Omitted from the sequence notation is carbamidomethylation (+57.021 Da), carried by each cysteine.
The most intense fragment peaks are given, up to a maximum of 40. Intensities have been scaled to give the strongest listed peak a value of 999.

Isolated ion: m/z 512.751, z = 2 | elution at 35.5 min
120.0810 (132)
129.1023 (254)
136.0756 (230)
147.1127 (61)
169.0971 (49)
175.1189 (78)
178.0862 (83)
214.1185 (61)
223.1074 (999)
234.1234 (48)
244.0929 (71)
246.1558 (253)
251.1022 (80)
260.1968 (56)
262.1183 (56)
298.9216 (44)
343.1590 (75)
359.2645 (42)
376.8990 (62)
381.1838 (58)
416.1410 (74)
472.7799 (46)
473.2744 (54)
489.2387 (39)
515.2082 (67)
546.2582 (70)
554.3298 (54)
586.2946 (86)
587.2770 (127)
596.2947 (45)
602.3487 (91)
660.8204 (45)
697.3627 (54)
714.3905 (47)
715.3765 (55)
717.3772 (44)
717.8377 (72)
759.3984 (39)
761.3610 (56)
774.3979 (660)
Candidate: SYGDNEVLK
Estimated confidence: confident
Molecular formula: C44H69N11O17
Monoisotopic mass: 1023.4873 Da
Share of listed intensity explained: 59%
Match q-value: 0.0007
Order not fixed by the main ion series: S1-Y2, N5-E6
Peak labels: y1 at 147.1127 | y2 at 260.1968 | y3 at 359.2645 | y5 at 602.3487 | y6 at 717.3772 | y7 at 774.3979 | b2 at 251.1022 | y1-H2O at 129.1023 | a2 at 223.1074 | int(NE) at 244.0929 | int(NEV) at 343.1590 | int(GDNE) at 416.1410 | immonium Y at 136.0756

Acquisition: Protein cleavage by trypsin. The peptides were measured on Q Exactive HF.